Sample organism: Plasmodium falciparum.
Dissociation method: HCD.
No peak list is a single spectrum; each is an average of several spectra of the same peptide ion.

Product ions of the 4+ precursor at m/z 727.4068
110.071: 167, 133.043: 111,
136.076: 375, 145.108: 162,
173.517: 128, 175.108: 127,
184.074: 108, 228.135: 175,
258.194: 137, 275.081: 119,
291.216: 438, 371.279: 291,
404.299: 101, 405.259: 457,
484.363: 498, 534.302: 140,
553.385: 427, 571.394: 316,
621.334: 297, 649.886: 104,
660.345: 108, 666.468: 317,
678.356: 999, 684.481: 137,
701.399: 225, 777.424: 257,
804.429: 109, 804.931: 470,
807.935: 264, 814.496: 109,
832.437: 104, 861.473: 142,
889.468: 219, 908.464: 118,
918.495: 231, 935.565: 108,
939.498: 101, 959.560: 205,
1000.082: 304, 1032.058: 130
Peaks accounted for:
291.216  y1+
405.259  y2+
534.302  y3+
621.334  y4+
678.356  y5+
777.424  y6+
908.464  y7+
804.931  y12++
861.473  y13++
918.495  y14++
1032.058  y17++
258.194  b1+
371.279  b2+
484.363  b3+
571.394  b4+
684.481  b5+
814.496  b13++
935.565  b15++
1000.082  b16++
660.345  y5-H2O+
553.385  b4-H2O+
666.468  b5-H2O+
228.135  internal LN
275.081  internal C(cam)GG
133.043  imm C(cam)
145.108  intact tag
First choice: (itraq4)-LLISIC(cam)GGLNIGK(itraq4)LEEMVGSENK(itraq4)
Chance of being right: 0.99
Elemental formula: C118[13C]9H220N31[15N]3O38S2
Explained intensity: 75%
Order taken from the database: G7-L9, G12-K13, L14-E15